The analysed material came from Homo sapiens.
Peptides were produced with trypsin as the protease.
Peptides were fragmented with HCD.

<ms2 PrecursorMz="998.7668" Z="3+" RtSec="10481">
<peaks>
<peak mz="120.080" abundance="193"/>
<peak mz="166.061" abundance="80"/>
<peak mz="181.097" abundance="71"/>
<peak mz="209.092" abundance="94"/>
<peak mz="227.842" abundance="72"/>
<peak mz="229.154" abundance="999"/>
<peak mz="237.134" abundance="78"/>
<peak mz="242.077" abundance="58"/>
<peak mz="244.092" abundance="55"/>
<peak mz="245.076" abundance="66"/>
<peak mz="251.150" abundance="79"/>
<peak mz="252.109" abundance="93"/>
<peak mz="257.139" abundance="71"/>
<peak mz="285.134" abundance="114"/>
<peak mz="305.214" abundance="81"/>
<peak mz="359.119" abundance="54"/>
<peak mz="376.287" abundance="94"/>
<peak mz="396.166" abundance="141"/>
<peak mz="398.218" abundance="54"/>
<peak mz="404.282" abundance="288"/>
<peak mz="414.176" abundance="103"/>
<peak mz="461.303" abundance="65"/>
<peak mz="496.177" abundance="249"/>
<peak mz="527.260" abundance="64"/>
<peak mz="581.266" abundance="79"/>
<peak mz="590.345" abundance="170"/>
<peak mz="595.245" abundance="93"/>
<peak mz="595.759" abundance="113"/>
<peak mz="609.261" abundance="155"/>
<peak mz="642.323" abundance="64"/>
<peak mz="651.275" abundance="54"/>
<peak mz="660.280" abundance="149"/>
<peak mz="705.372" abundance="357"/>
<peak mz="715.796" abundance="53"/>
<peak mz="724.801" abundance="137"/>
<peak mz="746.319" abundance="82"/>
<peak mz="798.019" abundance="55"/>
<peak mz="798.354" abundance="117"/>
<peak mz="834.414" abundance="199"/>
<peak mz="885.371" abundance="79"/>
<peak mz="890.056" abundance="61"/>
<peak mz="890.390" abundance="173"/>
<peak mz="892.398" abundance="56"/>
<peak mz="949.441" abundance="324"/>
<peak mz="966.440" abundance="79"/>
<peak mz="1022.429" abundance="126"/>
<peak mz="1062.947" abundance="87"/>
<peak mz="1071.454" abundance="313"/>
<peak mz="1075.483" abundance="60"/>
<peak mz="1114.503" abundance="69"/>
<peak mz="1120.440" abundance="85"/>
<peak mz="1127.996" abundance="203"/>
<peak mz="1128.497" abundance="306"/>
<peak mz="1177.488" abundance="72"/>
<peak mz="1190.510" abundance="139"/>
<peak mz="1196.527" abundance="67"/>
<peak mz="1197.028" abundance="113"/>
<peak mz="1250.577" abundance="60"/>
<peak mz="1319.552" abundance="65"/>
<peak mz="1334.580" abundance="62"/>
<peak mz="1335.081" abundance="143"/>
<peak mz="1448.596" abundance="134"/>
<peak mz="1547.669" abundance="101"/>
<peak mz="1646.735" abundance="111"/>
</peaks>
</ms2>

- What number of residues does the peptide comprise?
  It has 23 residues.

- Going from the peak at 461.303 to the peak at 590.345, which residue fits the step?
  Spacing 129.042 -> glutamate (E), residue mass 129.043.

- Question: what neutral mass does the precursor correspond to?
  First m/z − 1.00728, then × 3: 2993.279 Da.

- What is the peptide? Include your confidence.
  1. [+304.2071]-VGEDEDGS[+79.9663]DEEVVHNEDIHFEPI (confidence 99%)

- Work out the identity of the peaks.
  y2 at 229.154, b4 at 705.372, b6 at 949.441, b17-H3PO4²⁺ at 1071.454, b18-H3PO4²⁺ isotope at 1128.497, b1 at 404.282, int HNED at 496.177, b18-H3PO4²⁺ at 1127.996, b5 at 834.414, Imm-F at 120.080, b3 at 590.345, b21-H3PO4²⁺ isotope at 1335.081, int HFE-H2O at 396.166, b9-H3PO4 at 1190.510, b11-H3PO4 at 1448.596, int HF at 285.134, b19-H3PO4²⁺ isotope at 1197.028, b13-H3PO4 at 1646.735, int HFE at 414.176, b12-H3PO4 at 1547.669, a1 at 376.287, int HN at 252.109, b17²⁺ at 1120.440, cleaved tag at 305.214, int IH at 251.150, int VH at 237.134, int HF-CO at 257.139, b19-H3PO4²⁺ at 1196.527, int ED at 245.076, b2 at 461.303, b10-H3PO4 at 1319.552, int IHFE at 527.260, y5 at 642.323, b21-H3PO4²⁺ at 1334.580, b8-H3PO4 at 1075.483, y10 at 1250.577, b14-H3PO4²⁺ at 892.398, int NE at 244.092, int IHF at 398.218, int NED at 359.119

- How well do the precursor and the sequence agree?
  With a calculated m/z of 998.7665, the error comes to +0.3 ppm.

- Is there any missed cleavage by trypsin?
  The peptide contains none.

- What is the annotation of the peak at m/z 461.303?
  m/z 461.303 is due to b2, that is, the first 2 residues (VG), charge 1+.